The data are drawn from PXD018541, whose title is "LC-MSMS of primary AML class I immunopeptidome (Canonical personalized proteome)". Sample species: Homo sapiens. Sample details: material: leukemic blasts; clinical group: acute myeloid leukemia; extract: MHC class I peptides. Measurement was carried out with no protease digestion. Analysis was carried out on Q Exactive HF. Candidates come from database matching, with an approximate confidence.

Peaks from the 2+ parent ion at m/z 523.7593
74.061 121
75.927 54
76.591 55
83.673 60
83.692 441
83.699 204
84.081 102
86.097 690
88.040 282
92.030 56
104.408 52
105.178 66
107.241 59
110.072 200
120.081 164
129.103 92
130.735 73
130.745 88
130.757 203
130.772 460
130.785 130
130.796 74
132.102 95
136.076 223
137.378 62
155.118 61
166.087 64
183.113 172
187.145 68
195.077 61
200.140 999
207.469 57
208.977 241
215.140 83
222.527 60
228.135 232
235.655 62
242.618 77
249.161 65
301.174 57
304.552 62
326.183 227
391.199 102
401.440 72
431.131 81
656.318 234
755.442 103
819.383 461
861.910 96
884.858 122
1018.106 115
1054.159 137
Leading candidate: NLYAQMHGL (0.95)
Explained intensity: 42%
Cleavages seen: 4 of 8
Species: Homo sapiens
Precursor neutral mass: 1045.504 Da
Order taken from the database: N1-L2, A4-M6, H7-G8
Ions assigned:
- 86.097: immonium L/I
- 110.072: immonium H
- 132.102: y1
- 136.076: immonium Y
- 200.140: a2
- 228.135: b2
- 326.183: y3
- 391.199: b3
- 656.318: y6
- 819.383: y7